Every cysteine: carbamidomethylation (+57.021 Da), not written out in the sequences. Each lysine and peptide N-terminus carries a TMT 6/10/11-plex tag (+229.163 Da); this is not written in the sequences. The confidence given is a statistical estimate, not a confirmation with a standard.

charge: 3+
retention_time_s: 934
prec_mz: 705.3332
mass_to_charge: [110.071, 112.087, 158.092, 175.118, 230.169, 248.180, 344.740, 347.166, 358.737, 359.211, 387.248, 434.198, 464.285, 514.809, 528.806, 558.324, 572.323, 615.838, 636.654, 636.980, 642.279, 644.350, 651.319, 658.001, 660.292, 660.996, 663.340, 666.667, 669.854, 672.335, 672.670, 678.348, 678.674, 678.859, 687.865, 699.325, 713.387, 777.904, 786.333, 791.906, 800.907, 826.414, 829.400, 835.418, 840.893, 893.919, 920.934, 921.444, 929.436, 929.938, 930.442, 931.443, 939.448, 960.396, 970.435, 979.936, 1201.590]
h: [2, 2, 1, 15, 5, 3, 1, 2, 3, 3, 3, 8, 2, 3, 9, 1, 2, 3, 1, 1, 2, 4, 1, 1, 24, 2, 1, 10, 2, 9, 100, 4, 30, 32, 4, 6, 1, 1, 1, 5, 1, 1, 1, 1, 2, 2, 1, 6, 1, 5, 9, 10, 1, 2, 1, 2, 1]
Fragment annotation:
175.12,y1
347.17,y3
434.20,y4
660.29,y6
359.21,b1
358.74,b2++
387.25,b3++
464.29,b5++
528.81,b6++
572.32,b7++
615.84,b8++
644.35,b9++
840.89,b12++
970.44,b15++
158.09,y1-NH3
642.28,y6-H2O
786.33,y8-H3PO4
960.40,y10-H3PO4
829.40,y15-H3PO4++
678.86,b10-H3PO4++
791.91,b12-H3PO4++
835.42,b13-H3PO4++
921.44,b15-H3PO4++
672.67,prec-H3PO4+++
699.33,prec-H2O+++
112.09,immonium R-NH3
230.17,tag ion
Sequence: EKGPGESSGS(+79.97)PESGDR - 99%
Modifications: phosphorylation on S10
Theoretical neutral mass: 2112.9731 Da
Mass error: +2.2 ppm
Explained intensity: 68%
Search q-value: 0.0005
Protein's organism: Danio rerio

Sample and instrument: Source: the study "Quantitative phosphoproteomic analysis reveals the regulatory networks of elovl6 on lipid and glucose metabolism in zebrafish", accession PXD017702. The sample was obtained from Danio rerio. The study asks how loss of the fatty acid elongase elovl6 rewires lipid and glucose metabolism in zebrafish liver. Livers of wild-type and elovl6 knockout fish (three fish pooled per sample, three samples per genotype) were analysed by transcriptomics, TMT proteomics and TMT phosphoproteomics. These runs are high-pH fractions of one TMT-labelled, phosphopeptide-enriched pool holding both genotypes. Recorded for this sample: material: liver; extract: IMAC phosphopeptide enrichment; tmt mix: wild type and elovl6 knockout livers. Proteolytic enzyme: trypsin. Instrument: Q Exactive Plus, HCD.